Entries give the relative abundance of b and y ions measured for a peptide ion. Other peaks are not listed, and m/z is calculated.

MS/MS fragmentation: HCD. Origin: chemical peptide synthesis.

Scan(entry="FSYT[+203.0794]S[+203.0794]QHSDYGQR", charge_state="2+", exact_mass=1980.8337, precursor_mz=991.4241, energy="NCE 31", msms=[
    (235.108,11,"b2+"),
    (360.199,13,"y3+"),
    (398.171,3,"b3+"),
    (431.694,4,"y7++"),
    (523.262,100,"y4+"),
    (638.289,18,"y5+"),
    (725.321,61,"y6+"),
    (862.380,73,"y7+"),
    (990.439,20,"y8+"),
    (1280.550,4,"y9+")
])

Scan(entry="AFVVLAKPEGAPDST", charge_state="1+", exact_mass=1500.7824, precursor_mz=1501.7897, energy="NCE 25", msms=[
    (318.181,10,"b3+"),
    (417.250,27,"b4+"),
    (530.334,44,"b5+"),
    (601.371,100,"b6+"),
    (729.466,33,"b7+"),
    (773.331,63,"y8+"),
    (901.426,36,"y9+"),
    (955.561,23,"b9+"),
    (972.463,20,"y10+"),
    (1012.583,9,"b10+"),
    (1083.620,79,"b11+"),
    (1085.547,12,"y11+"),
    (1295.699,43,"b13+"),
    (1382.731,11,"b14+")
])

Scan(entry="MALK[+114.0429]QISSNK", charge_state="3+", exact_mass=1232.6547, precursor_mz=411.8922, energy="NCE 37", msms=[
    (147.113,52,"y1+"),
    (203.085,45,"b2+"),
    (218.114,2,"y4++"),
    (261.156,43,"y2+"),
    (279.657,2,"b4++"),
    (316.169,11,"b3+"),
    (348.188,35,"y3+"),
    (435.220,100,"y4+"),
    (548.304,34,"y5+"),
    (558.307,4,"b4+"),
    (676.362,14,"y6+"),
    (686.365,2,"b5+"),
    (918.500,6,"y7+")
])

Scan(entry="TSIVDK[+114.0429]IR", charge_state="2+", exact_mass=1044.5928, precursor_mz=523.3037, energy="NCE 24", msms=[
    (175.119,8,"y1+"),
    (189.087,22,"b2+"),
    (288.203,8,"y2+"),
    (302.171,23,"b3+"),
    (372.722,6,"y5++"),
    (401.239,8,"b4+"),
    (429.264,44,"y6++"),
    (472.780,11,"y7++"),
    (516.266,4,"b5+"),
    (530.341,13,"y3+"),
    (645.368,60,"y4+"),
    (744.436,100,"y5+"),
    (758.404,4,"b6+"),
    (857.520,32,"y6+"),
    (871.488,3,"b7+"),
    (944.552,4,"y7+")
])

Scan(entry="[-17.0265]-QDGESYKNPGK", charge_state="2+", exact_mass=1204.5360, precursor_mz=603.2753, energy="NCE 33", msms=[
    (147.113,35,"y1+"),
    (204.134,26,"y2+"),
    (227.066,13,"b2+"),
    (284.088,7,"b3+"),
    (301.187,100,"y3+"),
    (353.698,2,"y6++"),
    (397.214,32,"y7++"),
    (413.130,23,"b4+"),
    (415.230,34,"y4+"),
    (461.735,4,"y8++"),
    (490.246,24,"y9++"),
    (500.162,23,"b5+"),
    (543.325,32,"y5+"),
    (663.226,4,"b6+"),
    (706.388,26,"y6+"),
    (791.321,6,"b7+"),
    (793.420,33,"y7+"),
    (905.364,39,"b8+"),
    (1002.416,3,"b9+"),
    (1059.438,7,"b10+")
])

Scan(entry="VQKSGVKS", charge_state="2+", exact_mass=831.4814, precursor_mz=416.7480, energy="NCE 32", msms=[
    (106.050,19,"y1+"),
    (228.134,40,"b2+"),
    (234.145,32,"y2+"),
    (390.235,10,"y4+"),
    (477.267,30,"y5+"),
    (599.351,9,"b6+"),
    (605.362,100,"y6+"),
    (733.420,24,"y7+")
])

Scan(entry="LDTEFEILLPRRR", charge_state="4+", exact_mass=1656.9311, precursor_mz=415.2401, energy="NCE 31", msms=[
    (175.119,38,"y1+"),
    (229.118,23,"b2+"),
    (270.852,4,"y6+++"),
    (292.691,11,"y4++"),
    (308.547,4,"y7+++"),
    (330.166,8,"b3+"),
    (331.220,2,"y2+"),
    (349.233,24,"y5++"),
    (405.775,78,"y6++"),
    (459.209,7,"b4+"),
    (462.317,79,"y7++"),
    (526.838,61,"y8++"),
    (600.372,100,"y9++"),
    (606.277,3,"b5+"),
    (664.893,35,"y10++")
])

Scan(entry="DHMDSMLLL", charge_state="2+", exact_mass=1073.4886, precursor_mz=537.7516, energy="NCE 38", msms=[
    (132.102,64,"y1+"),
    (245.186,38,"y2+"),
    (253.093,95,"b2+"),
    (384.134,55,"b3+"),
    (499.161,52,"b4+"),
    (586.193,100,"b5+"),
    (717.233,88,"b6+"),
    (830.317,42,"b7+")
])

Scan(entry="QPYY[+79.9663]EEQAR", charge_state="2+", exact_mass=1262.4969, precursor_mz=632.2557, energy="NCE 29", msms=[
    (175.119,28,"y1+"),
    (246.156,36,"y2+"),
    (374.215,41,"y3+"),
    (503.257,53,"y4+"),
    (519.700,98,"y7++"),
    (568.226,41,"y8++"),
    (632.212,66,"b4+"),
    (632.300,100,"y5+"),
    (875.329,77,"y6+"),
    (1038.393,68,"y7+")
])

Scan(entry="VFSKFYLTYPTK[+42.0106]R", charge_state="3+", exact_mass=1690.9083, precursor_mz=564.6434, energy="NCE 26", msms=[
    (175.119,2,"y1+"),
    (247.144,7,"b2+"),
    (272.166,41,"y4++"),
    (353.698,11,"y5++"),
    (446.272,7,"y3+"),
    (493.771,2,"b8++"),
    (543.325,100,"y4+"),
    (706.388,20,"y5+"),
    (723.393,14,"y11++"),
    (772.403,7,"b6+"),
    (796.927,8,"y12++"),
    (807.436,14,"y6+"),
    (885.487,9,"b7+"),
    (920.520,2,"y7+"),
    (986.535,18,"b8+"),
    (1083.583,2,"y8+"),
    (1149.598,3,"b9+"),
    (1230.652,2,"y9+")
])

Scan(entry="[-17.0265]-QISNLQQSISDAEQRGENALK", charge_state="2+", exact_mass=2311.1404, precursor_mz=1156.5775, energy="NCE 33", msms=[
    (147.113,20,"y1+"),
    (225.123,7,"b2+"),
    (260.197,13,"y2+"),
    (312.155,11,"b3+"),
    (331.234,8,"y3+"),
    (426.198,78,"b4+"),
    (445.277,12,"y4+"),
    (539.282,100,"b5+"),
    (558.294,3,"y10++"),
    (631.341,7,"y6+"),
    (659.323,5,"y12++"),
    (667.341,16,"b6+"),
    (759.381,2,"y14++"),
    (787.442,6,"y7+"),
    (795.400,13,"b7+"),
    (823.411,6,"y15++"),
    (882.432,9,"b8+"),
    (887.440,6,"y16++"),
    (915.501,15,"y8+"),
    (943.982,4,"y17++"),
    (1044.543,13,"y9+"),
    (1115.580,30,"y10+"),
    (1230.607,14,"y11+"),
    (1317.639,43,"y12+"),
    (1430.723,15,"y13+"),
    (1517.755,32,"y14+"),
    (1645.814,14,"y15+"),
    (1773.873,4,"y16+")
])